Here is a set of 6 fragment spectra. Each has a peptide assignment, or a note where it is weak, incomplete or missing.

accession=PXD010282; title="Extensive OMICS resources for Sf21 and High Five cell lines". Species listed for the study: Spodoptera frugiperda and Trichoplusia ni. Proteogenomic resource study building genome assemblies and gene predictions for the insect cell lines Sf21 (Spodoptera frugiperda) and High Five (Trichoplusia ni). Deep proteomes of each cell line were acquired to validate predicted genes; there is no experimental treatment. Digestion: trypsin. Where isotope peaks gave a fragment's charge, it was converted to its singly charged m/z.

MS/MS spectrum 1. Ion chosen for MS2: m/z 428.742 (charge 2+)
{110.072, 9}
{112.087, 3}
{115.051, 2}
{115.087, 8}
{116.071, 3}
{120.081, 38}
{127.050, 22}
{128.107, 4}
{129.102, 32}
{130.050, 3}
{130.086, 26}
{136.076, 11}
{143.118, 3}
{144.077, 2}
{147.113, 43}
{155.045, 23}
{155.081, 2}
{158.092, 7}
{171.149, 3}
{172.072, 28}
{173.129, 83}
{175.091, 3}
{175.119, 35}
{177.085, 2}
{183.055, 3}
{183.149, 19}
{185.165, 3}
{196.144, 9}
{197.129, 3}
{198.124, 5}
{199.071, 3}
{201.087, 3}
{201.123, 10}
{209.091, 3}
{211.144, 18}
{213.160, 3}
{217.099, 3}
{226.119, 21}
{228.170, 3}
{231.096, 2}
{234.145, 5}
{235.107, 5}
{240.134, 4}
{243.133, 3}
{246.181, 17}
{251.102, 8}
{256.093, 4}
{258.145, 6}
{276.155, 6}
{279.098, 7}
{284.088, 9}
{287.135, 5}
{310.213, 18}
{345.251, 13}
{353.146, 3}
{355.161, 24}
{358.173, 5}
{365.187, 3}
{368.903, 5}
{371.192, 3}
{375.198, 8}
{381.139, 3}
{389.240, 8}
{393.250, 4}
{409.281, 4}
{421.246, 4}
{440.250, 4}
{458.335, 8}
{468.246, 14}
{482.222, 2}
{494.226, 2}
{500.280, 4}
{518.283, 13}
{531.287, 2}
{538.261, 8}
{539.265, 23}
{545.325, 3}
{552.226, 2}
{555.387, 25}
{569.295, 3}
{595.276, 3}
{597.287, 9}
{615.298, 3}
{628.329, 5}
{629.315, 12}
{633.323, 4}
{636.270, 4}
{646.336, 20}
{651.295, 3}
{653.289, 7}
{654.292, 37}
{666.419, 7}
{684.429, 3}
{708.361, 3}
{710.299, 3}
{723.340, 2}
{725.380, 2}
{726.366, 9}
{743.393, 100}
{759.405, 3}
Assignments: y1 147.113 | y2 276.155 | y3 389.240 | y4 518.283 | y5 646.336 | y6 743.393 | b2 211.144 | b4 468.246 | y1-H2O 129.102 | y1-NH3 130.086 | y2-H2O 258.145 | y5-H2O 628.329 | y5-NH3 629.315 | y6-H2O 725.380 | y6-NH3 726.366 | a2 183.149 | a4 440.250 | int(PQE) 355.161 | int(QEL) 371.192 | int(PQELE) 597.287
Assignment: IPQELEK
Conf.: 98%
Modified residues: none | Monoisotopic mass: 855.4702 Da | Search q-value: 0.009

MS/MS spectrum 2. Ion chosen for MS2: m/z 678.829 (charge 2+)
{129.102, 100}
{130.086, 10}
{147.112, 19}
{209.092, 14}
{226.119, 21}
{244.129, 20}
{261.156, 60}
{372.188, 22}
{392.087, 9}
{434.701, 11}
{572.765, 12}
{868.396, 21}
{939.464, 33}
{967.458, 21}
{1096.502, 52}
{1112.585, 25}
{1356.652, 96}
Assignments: y1 147.112 | y2 261.156 | y10 1112.585 | b8 868.396 | b8++ 434.701 | b9 967.458 | b10 1096.502 | y1-H2O 129.102 | y1-NH3 130.086 | y2-NH3 244.129 | y3-H2O 372.188 | y9-NH3 939.464 | precursor 1356.652 | int(PQ) 226.119
Assignment: EDRPQNGAVENK
Conf.: 90%
Modified residues: none | Monoisotopic mass: 1355.6430 Da | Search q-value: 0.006

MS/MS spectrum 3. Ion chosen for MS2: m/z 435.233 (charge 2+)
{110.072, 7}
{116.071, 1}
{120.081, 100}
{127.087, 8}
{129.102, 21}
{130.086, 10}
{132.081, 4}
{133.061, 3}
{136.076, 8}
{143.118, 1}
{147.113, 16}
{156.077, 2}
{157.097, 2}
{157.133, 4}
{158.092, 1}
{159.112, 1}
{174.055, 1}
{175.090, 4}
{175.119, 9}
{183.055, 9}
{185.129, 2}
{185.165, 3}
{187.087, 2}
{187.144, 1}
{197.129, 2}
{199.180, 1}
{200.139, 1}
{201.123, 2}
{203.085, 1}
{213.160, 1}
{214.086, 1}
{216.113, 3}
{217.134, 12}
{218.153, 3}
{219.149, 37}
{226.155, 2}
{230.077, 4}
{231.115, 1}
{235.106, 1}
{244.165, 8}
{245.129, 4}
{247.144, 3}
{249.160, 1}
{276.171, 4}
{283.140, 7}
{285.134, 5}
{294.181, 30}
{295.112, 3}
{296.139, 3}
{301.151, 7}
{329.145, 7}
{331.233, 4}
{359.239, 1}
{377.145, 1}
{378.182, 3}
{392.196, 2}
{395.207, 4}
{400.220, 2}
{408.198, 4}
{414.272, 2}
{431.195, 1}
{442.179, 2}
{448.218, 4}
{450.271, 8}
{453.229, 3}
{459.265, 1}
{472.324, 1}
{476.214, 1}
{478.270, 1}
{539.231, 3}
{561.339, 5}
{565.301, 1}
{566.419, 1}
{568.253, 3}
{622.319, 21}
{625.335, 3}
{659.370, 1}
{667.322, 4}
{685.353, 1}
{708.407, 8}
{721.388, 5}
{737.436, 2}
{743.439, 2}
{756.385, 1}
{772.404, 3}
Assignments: no assignments
Assignment: unknown

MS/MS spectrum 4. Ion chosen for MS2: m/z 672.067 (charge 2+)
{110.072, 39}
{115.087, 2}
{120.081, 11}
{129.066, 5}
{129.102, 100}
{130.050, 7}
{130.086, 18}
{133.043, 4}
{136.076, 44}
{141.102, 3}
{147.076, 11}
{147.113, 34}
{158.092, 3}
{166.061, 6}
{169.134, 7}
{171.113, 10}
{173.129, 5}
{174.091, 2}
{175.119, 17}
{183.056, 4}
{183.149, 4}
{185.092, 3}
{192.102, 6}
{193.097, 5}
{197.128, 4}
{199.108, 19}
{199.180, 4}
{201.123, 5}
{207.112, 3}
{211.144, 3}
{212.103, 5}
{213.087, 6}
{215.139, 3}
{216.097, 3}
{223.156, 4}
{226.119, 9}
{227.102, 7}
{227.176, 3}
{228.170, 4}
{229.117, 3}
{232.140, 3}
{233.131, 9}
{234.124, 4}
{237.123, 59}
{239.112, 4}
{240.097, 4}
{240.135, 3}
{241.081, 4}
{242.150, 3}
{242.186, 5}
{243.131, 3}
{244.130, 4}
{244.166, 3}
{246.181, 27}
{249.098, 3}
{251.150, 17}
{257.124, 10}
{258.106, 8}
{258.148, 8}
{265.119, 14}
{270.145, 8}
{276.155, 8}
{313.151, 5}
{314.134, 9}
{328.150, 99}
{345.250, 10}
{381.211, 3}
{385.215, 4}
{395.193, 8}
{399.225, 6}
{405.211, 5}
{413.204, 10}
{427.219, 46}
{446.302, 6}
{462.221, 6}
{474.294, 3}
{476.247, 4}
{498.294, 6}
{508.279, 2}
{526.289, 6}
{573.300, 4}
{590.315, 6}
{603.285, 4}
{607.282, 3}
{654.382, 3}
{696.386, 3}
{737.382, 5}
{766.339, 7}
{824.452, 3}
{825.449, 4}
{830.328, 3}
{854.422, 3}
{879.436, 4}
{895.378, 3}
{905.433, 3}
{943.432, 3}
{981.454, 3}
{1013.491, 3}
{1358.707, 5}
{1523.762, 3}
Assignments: no assignments
Assignment: no reliable match

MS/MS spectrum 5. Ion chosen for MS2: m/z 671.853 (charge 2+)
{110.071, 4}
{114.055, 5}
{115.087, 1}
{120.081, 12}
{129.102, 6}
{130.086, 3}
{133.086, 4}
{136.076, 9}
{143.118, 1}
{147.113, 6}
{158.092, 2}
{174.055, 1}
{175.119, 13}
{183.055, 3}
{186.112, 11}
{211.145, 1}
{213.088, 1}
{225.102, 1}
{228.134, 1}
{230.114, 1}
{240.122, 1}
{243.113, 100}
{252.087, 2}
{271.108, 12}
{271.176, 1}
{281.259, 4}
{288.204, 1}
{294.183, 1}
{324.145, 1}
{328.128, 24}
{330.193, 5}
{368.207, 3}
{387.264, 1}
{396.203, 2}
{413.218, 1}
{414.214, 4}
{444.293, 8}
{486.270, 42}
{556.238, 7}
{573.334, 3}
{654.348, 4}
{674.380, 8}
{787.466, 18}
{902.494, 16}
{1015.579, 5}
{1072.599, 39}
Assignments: no assignments
Assignment: no reliable match

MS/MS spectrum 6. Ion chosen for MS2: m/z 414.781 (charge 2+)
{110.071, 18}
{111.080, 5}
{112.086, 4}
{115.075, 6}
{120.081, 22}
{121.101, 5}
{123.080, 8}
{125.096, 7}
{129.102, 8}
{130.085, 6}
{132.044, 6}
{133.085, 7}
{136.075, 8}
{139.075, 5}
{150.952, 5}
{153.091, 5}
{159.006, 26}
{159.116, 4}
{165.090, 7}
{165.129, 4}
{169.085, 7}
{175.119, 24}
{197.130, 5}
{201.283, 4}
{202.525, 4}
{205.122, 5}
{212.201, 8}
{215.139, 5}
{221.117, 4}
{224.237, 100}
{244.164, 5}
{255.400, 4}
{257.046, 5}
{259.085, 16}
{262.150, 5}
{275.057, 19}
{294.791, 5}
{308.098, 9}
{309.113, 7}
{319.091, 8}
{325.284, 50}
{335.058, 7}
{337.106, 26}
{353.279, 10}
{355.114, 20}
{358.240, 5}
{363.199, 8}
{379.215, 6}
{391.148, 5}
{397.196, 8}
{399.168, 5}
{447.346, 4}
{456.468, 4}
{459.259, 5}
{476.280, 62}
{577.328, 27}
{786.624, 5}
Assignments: no assignments
Assignment: no peptide assigned